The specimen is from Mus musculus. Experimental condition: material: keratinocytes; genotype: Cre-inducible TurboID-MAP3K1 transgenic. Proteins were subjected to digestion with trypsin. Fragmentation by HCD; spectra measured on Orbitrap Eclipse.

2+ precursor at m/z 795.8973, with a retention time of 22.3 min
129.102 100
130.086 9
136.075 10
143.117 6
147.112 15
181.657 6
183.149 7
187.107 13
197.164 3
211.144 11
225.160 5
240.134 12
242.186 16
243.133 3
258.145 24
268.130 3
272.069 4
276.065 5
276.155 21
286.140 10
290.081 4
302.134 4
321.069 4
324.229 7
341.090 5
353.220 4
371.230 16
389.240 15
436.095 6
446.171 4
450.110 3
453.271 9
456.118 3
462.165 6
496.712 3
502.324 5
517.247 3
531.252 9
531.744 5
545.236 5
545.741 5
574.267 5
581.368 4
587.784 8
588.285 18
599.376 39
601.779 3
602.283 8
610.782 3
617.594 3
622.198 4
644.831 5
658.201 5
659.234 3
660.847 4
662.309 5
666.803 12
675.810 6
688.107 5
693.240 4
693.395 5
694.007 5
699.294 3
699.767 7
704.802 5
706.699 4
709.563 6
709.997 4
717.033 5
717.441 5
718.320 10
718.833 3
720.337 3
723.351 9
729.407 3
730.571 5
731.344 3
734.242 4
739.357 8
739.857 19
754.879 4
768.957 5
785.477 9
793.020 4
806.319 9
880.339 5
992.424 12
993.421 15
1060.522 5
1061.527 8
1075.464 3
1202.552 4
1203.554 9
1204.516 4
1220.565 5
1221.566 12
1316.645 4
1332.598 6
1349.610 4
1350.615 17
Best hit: LKEC[Carbamidomethyl]C[Carbamidomethyl]DK[Carboxymethyl]PLLEK - 75%
Assignments:
y1-18 129.102
y1-17 130.086
y1 147.112
b2-17 225.160
b2 242.186
y2-18 258.145
y2 276.155
PLL internal 324.229
b3-18 353.220
b3 371.230
y3 389.240
C[Carbamidomethyl]C[Carbamidomethyl]D internal 436.095
EC[Carbamidomethyl]C[Carbamidomethyl] internal 450.110
PLLE internal 453.271
C[Carbamidomethyl]DK[Carboxymethyl] internal 462.165
b7^2 496.712
y4 502.324
b4 531.252
b8^2 545.236
b8^2 isotope 545.741
y5-18 581.368
y5 599.376
b9^2 601.779
y9-17^2 602.283
y9^2 610.782
C[Carbamidomethyl]C[Carbamidomethyl]DK[Carboxymethyl] internal 622.198
y10-17^2 666.803
y11^2 739.357
y6 785.477
b6 806.319
b7 992.424
y8 1060.522
b9 1202.552
y9-17 1203.554
y9 1220.565
y10-17 1332.598
y10 1349.610